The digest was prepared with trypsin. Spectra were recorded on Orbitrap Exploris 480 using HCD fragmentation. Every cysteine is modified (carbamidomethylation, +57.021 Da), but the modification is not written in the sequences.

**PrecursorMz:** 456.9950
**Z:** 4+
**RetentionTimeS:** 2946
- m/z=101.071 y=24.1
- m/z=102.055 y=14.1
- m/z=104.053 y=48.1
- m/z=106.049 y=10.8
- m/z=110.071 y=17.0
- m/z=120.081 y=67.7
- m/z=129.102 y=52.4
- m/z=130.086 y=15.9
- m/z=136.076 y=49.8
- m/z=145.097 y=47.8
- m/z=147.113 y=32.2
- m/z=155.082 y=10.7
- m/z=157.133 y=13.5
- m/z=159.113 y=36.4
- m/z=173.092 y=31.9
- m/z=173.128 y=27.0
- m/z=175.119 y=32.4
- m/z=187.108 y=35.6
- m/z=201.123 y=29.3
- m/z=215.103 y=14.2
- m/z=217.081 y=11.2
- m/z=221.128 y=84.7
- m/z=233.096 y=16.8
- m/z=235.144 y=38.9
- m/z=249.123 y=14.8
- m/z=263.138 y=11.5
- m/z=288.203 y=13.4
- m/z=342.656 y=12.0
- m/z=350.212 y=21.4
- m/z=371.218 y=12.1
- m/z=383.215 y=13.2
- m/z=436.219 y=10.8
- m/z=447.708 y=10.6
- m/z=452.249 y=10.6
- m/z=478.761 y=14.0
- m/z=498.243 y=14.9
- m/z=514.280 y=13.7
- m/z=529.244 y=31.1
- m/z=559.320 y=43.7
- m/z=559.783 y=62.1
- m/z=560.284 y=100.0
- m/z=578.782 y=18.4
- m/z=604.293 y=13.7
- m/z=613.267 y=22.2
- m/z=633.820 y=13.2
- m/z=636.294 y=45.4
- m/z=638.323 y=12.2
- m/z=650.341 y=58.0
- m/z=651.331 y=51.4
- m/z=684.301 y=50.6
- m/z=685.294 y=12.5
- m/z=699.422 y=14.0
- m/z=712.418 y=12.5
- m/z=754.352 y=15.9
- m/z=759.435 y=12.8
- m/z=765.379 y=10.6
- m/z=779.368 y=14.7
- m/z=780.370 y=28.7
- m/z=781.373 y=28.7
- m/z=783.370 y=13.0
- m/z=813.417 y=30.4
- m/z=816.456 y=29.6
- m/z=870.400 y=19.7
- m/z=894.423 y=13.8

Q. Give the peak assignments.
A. {"175.119": "y1", "383.215": "y3", "498.243": "y4", "613.267": "y5", "684.301": "y6", "342.656": "y6^2", "783.370": "y7", "870.400": "y8", "173.092": "b2", "155.082": "b2-18", "145.097": "a2", "110.071": "immonium H"}

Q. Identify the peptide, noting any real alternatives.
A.
1) TALTNKNVLSVADDAHR (99%)

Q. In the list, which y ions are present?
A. y1, y3, y4, y5, y6, y7 and y8.

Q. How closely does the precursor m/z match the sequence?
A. Error in ppm: +1.1 (calculated m/z 456.9945).